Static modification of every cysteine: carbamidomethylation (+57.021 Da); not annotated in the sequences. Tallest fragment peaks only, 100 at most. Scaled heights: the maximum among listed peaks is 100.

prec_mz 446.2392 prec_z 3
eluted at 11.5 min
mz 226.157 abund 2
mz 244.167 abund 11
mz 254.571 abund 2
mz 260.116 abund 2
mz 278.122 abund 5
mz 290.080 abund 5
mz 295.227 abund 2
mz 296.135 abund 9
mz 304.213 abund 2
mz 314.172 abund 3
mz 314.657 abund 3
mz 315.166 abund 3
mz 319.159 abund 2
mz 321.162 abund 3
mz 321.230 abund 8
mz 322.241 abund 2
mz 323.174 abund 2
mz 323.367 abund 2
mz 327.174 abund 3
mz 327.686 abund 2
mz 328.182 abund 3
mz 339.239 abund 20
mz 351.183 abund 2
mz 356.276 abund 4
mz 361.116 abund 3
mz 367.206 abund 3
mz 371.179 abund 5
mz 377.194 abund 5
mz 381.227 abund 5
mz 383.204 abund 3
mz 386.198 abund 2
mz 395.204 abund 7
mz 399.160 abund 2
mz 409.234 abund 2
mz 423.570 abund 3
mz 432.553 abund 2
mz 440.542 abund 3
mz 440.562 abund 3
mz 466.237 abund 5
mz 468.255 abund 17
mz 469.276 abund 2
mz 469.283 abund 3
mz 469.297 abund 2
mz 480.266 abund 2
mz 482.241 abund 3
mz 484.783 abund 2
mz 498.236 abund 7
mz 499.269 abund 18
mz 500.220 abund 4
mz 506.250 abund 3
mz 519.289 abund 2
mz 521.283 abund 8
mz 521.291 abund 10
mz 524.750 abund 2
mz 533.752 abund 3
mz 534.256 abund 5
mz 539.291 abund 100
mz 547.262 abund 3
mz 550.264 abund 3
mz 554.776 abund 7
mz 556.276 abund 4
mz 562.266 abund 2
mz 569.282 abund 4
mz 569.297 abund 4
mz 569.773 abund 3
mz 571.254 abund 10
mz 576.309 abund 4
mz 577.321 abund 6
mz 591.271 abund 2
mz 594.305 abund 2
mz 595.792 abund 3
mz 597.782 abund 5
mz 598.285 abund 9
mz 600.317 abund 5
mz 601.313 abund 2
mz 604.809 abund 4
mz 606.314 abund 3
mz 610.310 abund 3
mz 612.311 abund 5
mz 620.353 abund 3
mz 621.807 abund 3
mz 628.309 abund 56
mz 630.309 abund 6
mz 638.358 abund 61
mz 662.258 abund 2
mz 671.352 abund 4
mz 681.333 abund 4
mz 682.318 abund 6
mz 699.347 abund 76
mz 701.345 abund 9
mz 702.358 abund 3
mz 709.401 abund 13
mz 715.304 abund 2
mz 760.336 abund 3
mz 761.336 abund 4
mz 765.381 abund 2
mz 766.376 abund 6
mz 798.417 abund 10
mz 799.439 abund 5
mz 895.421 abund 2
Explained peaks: [(244.167, "y2 +PK"), (381.227, "y3 +H"), (468.255, "y4 +S"), (539.291, "y5 +A"), (638.358, "y6 +V"), (709.401, "y7 +A"), (556.276, "y10++ +ICE"), (604.809, "y11++ +P"), (226.157, "b2 +KP"), (339.239, "b3 +I"), (499.269, "b4 +C"), (628.309, "b5 +E"), (314.657, "b5++"), (699.347, "b6 +A"), (798.417, "b7 +V"), (595.792, "b11++"), (521.283, "y5-H2O"), (620.353, "y6-H2O"), (321.230, "b3-H2O"), (482.241, "b4-NH3"), (610.310, "b5-H2O"), (681.333, "b6-H2O"), (682.318, "b6-NH3"), (600.317, "a5"), (671.352, "a6"), (440.562, "p-NH3+++"), (278.122, "int(ASH-H2O)"), (290.080, "int(CE)"), (296.135, "int(ASH)"), (361.116, "int(CEA)"), (395.204, "int(VASH)"), (500.220, "int(PICE)"), (571.254, "int(PICEA)")]
Likeliest peptide: KPICEAVASHPK - 99%
PTMs: only the fixed ones; Molecular formula: C58H97N17O17S; Calculated monoisotopic mass: 1335.6969 Da; Mass error: -0.8 ppm; Intensity explained: 68%; Backbone bonds with an ion: 11 of 11; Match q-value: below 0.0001; Precursor neutral mass: 1335.696 Da

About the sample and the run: The material is from Flavobacterium sp. F52. Conditions of this sample: strain: DSM2064 (UW101); material: whole cells; medium: minimal A medium with xyloglucan. Cleavage enzyme: trypsin. What were the spectra measured on? Orbitrap Fusion.